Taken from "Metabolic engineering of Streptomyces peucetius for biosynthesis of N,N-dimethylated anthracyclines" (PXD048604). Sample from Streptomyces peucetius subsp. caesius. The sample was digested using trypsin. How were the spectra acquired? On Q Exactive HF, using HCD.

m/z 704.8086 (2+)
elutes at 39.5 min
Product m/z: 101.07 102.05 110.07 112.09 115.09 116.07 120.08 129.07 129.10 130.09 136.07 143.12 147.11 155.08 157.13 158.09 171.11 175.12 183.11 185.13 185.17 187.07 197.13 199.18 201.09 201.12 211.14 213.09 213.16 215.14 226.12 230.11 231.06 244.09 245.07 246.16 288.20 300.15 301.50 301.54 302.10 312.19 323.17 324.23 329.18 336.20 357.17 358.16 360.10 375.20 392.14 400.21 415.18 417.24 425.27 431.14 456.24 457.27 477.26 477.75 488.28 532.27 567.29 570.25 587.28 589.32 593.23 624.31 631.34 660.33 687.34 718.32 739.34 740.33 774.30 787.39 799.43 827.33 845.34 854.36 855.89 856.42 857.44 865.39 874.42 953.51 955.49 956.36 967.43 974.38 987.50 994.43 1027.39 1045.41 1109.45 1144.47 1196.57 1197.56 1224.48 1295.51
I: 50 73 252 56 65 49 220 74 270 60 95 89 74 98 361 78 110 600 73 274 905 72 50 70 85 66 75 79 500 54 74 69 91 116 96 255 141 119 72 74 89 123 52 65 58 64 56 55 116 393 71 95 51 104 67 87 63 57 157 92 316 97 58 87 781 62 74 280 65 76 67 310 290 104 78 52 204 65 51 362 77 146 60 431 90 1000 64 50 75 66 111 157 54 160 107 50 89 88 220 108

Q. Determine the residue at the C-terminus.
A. Residue: arginine (R).

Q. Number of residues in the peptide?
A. 12 residues in total.

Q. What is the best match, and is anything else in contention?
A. IADDEFMPDAER
Confidence in the match: 99%

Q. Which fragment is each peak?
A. 587.28 [y5+]; 175.12 [y1+]; 865.39 [y7+]; 375.20 [y3+]; 157.13 [a2+]; 718.32 [y6+]; 185.13 [b2+]; 120.08 [imm F]; 1224.48 [y10+]; 994.43 [y8+]; 300.15 [b3+]; 1295.51 [y11+]; 1109.45 [y9+]; 570.25 [y5-NH3+]; 158.09 [y1-NH3+]; 102.05 [imm E]; 112.09 [imm R-NH3]; 415.18 [b4+]

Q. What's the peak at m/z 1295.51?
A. The peak at m/z 1295.51 is y11+: the last 11 residues (ADDEFMPDAER), charge 1+.

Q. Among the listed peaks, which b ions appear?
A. b2, b3 and b4.

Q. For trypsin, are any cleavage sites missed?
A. There are none.

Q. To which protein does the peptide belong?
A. DNA primase (OGH68_23115, A0ABY6IDP5), residues 34 to 45.